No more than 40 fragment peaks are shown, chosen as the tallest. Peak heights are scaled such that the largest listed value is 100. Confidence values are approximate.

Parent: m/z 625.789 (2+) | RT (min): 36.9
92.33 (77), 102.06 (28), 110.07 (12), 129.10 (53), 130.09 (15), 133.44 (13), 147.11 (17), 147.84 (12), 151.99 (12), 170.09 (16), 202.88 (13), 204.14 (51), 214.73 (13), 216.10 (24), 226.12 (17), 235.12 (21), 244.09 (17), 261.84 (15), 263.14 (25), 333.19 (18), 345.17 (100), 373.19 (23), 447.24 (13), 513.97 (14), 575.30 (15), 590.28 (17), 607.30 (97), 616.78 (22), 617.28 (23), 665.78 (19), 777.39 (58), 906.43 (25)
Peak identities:
m/z 102.06: E immonium
m/z 129.10: y1-H2O
m/z 130.09: y1-NH3
m/z 147.11: y1
m/z 216.10: b2
m/z 333.19: y2
m/z 447.24: y3
m/z 575.30: y4
m/z 616.78: p-H2O++
m/z 617.28: p-NH3++
m/z 777.39: y6
m/z 906.43: y7
Putative peptide: QSEETTQNWK (99%)
Mods: none | Calculated monoisotopic mass: 1249.5575 Da | Bonds covered: 7 of 9 | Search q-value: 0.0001 | Protein: Shugoshin 1 (Sgo1, Q9CXH7) | Residues: 107-116 | Organism: Mus musculus

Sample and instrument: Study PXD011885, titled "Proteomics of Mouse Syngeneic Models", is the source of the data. The sample analysed here came from Mus musculus. The sample: strain: F9; tumor type: teratocarcinoma; extract: membrane-enriched fraction. Enzymatic digestion was performed using trypsin. Fragmentation: HCD; instrument: Q Exactive.